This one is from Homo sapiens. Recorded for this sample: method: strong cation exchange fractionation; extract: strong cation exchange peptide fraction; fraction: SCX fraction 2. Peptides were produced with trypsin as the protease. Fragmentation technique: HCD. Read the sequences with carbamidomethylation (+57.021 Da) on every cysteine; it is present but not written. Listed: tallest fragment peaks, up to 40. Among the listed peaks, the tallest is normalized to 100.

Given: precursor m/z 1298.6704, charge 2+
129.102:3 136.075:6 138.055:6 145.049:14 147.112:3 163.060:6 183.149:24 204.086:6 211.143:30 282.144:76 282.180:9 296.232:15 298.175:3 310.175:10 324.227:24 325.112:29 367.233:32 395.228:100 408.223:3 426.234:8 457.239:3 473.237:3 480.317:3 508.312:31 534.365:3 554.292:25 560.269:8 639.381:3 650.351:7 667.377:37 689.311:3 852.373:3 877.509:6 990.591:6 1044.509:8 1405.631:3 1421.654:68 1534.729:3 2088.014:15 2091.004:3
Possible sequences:
1. [Carbamyl]-AAPLIPLSQQIPTGNSLYESYYK | fairly high, 90%
Mods: carbamylation on the N-terminus | Formula: C119H182N28O37 | Precursor error: +1.6 ppm | Intensity explained: 20% | Backbone bonds with an ion: 9 of 22 | Protein: Epidermal growth factor receptor substrate 15-like 1 (EPS15L1, Q9UBC2) | Protein positions: 2-24 | Species: Homo sapiens | Observed mass: 2595.326 Da | Order not shown by the fragments: A1-I5, P6-Q10, P12-L17
Marked peaks: 147.112: y1; 310.175: y2; 473.237: y3; 560.269: y4; 689.311: y5; 852.373: y6; 1421.654: y12; 1534.729: y13; 2088.014: y18; 1044.509: y18++; 129.102: y1-H2O; 136.075: immonium Y